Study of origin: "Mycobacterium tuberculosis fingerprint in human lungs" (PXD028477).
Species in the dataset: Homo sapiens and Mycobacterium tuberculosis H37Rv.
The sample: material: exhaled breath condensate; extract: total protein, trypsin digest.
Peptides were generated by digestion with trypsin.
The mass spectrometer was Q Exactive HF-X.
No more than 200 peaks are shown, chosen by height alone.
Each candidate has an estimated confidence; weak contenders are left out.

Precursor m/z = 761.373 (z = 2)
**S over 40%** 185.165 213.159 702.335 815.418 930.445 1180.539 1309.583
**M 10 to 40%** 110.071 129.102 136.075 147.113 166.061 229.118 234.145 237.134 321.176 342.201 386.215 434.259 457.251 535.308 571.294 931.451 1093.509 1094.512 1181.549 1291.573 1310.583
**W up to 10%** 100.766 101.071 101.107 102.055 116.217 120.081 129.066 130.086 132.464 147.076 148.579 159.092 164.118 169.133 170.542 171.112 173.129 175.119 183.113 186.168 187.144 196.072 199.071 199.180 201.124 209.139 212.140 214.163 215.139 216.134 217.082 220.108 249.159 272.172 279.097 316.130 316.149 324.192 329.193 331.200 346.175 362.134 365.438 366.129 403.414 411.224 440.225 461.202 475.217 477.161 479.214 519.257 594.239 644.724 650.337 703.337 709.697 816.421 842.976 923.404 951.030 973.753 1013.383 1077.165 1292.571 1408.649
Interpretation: IVESYDLMNAGGPR
Est. probability: 0.99
Modifications: none
Elemental formula: C65H104N18O22S
Calculated monoisotopic mass: 1520.7293 Da
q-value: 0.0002
Protein match: 3-oxoacyl-[acyl-carrier-protein] synthase 1 (kasA, P9WQD9)
Protein positions: 122-135
Protein's organism: Mycobacterium tuberculosis
Neutral mass: 1520.731 Da
Residues whose order the peaks leave open: none
Ion assignments: 101.071 is AG-CO internal | 102.055 is imm. E | 129.066 is AG internal | 136.075 is imm. Y | 175.119 is y1 | 185.165 is a2 | 186.168 is a2 M+1 | 199.071 is ES-H2O internal | 201.124 is VE-CO internal | 213.159 is b2 | 214.163 is b2 M+1 | 217.082 is ES internal | 229.118 is VE internal | 272.172 is y2 | 279.097 is YD internal | 316.149 is VES internal | 324.192 is b3-H2O | 329.193 is y3 | 342.201 is b3 | 366.129 is SYD internal | 386.215 is y4 | 411.224 is b4-H2O | 440.225 is y5-NH3 | 457.251 is y5 | 479.214 is VESY internal | 571.294 is y6 | 702.335 is y7 | 703.337 is y7 M+1 | 815.418 is y8 | 816.421 is y8 M+1 | 930.445 is y9 | 931.451 is y9 M+1 | 1093.509 is y10 | 1094.512 is y10 M+1 | 1180.539 is y11 | 1181.549 is y11 M+1 | 1291.573 is y12-H2O | 1292.571 is y12-H2O M+1 | 1309.583 is y12 | 1310.583 is y12 M+1 | 1408.649 is y13